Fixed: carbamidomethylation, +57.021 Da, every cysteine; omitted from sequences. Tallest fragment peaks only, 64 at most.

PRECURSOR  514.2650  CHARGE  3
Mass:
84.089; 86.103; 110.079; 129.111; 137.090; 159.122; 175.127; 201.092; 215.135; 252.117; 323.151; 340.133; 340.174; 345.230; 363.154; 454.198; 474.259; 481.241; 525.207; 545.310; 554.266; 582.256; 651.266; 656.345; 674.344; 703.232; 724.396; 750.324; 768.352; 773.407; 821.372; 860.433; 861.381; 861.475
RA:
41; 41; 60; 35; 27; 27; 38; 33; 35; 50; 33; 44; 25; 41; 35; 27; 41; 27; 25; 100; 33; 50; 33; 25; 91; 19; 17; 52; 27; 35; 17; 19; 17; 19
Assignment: MAHNAGVSVEAELGR
Match probability: 99%
Intensity explained: 39%
Backbone bonds with an ion: 7 of 14
Protein: Fructose-bisphosphate aldolase (fba, P56109)
Residues: 123-137
Species: Helicobacter pylori
Measured neutral mass: 1539.773 Da
Order not fixed by the main ion series: M1-G6, L13-R15
Labelled peaks: y3 345.230, y4 474.259, y5 545.310, b6 582.256, y6-H2O 656.345, y6 674.344, b8-H2O 750.324, b8 768.352, y7 773.407, y8 860.433

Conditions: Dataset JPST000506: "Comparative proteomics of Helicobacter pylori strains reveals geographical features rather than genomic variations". Sample details: organism: Helicobacter pylori. Cleaved with trypsin.